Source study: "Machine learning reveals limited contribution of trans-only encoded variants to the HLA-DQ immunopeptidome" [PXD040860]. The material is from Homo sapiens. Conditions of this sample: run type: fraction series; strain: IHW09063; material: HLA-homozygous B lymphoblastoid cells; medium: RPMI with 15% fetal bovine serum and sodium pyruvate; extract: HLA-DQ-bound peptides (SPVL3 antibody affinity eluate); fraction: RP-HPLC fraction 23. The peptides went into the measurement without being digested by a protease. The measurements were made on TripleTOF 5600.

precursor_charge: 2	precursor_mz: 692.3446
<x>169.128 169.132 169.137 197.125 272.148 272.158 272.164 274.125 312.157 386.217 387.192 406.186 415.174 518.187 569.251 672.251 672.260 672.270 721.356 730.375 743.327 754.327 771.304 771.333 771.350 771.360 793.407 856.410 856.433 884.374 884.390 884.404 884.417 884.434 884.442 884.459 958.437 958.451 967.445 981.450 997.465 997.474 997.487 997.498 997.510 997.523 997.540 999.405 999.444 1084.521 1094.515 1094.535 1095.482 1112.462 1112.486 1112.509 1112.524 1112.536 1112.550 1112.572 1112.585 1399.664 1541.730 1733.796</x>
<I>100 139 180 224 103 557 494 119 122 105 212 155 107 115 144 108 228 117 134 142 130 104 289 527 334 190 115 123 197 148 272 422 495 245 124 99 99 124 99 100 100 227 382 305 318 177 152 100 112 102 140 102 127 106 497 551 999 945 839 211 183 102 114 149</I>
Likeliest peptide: GPHNYCVILDPVG
Reliability: 0.99
Molecular formula: C62H94N16O18S; Calculated mass: 1382.6653 Da; Mass error: +6.8 ppm; Bonds covered: 7 of 12; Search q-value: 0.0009; Observed mass: 1382.675 Da; Residues whose order the peaks leave open: G1-N4, P11-G13
Fragment annotation: 272.158 -> y3; 274.125 -> b3-18; 312.157 -> internal DPV; 387.192 -> y4; 406.186 -> b4; 415.174 -> internal HNY; 518.187 -> internal HNYC; 569.251 -> b5; 672.260 -> b6; 743.327 -> a7; 754.327 -> b7-17; 771.333 -> b7; 856.410 -> a8; 884.404 -> b8; 997.487 -> b9; 1084.521 -> a10; 1094.515 -> b10-18; 1095.482 -> b10-17; 1112.524 -> b10